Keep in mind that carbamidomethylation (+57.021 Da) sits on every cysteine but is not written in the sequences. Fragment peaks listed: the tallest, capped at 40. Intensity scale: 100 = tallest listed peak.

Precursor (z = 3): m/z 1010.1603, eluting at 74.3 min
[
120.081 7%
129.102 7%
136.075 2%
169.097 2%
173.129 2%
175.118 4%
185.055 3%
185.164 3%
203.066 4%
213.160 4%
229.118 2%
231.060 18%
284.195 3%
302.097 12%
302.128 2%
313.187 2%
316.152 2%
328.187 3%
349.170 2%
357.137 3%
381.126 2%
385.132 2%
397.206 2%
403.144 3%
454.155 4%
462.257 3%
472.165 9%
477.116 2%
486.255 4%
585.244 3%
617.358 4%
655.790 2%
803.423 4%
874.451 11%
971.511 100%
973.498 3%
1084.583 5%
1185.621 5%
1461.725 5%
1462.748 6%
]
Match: DDATSIDVSLSDGYKEFTIPAGELEVTR
Estimated confidence: 0.90
Mods: none; Monoisotopic mass: 3027.4561 Da; Precursor error: +1.0 ppm; Intensity explained: 74%; Backbone bonds with an ion: 9 of 27; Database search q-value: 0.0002
Assignments:
[
120.081 7% = immonium F
129.102 7% = n/a
136.075 2% = immonium Y
169.097 2% = int PA
173.129 2% = n/a
175.118 4% = y1
185.055 3% = n/a
185.164 3% = n/a
203.066 4% = a2
213.160 4% = n/a
229.118 2% = int ID
231.060 18% = b2
284.195 3% = n/a
302.097 12% = b3
302.128 2% = n/a
313.187 2% = n/a
316.152 2% = n/a
328.187 3% = int IDV
349.170 2% = n/a
357.137 3% = n/a
381.126 2% = n/a
385.132 2% = b4-H2O
397.206 2% = n/a
403.144 3% = b4
454.155 4% = n/a
462.257 3% = n/a
472.165 9% = b5-H2O
477.116 2% = n/a
486.255 4% = y9(2+)
585.244 3% = b6-H2O
617.358 4% = y5
655.790 2% = n/a
803.423 4% = y7
874.451 11% = y8
971.511 100% = y9
973.498 3% = n/a
1084.583 5% = y10
1185.621 5% = n/a
1461.725 5% = n/a
1462.748 6% = n/a
]

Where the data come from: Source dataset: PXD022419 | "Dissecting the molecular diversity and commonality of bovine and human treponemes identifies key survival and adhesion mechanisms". Sample details: material: cell pellet. enzyme=trypsin. The measurements were made on Q Exactive.